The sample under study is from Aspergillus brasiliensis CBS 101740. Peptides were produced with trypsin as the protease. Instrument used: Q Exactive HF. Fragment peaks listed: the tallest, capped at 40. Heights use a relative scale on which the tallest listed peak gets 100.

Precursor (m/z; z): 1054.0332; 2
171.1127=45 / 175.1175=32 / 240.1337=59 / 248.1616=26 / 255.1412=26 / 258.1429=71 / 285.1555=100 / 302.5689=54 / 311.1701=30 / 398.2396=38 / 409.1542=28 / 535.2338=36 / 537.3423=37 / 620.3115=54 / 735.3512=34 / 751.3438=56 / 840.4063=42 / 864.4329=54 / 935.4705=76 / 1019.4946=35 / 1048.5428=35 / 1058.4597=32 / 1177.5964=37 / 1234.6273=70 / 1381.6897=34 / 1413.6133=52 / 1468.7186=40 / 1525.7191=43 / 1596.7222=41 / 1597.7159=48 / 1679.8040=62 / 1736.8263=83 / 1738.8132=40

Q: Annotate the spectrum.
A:
ion	m/z
b2	171.1127
y1	175.1175
b3-H2O	240.1337
y2-NH3	255.1412
b3	258.1429
int(MYN)	409.1542
y5	620.3115
y6	751.3438
y16++	840.4063
y7	864.4329
y8	935.4705
y9	1048.5428
y10	1177.5964
y11	1234.6273
y12	1381.6897
y13	1468.7186
y14	1525.7191
y16	1679.8040
y17	1736.8263

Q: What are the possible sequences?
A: VASIGPGGSFGELALMYNAPR
Probability correct: 99%
Probably co-isolated: LGNLIAIYDDNGISIDGDTK (2+), giving b3 285.1555, b4 398.2396, y5 535.2338, y7 735.3512, y10 1019.4946, y15 1596.7222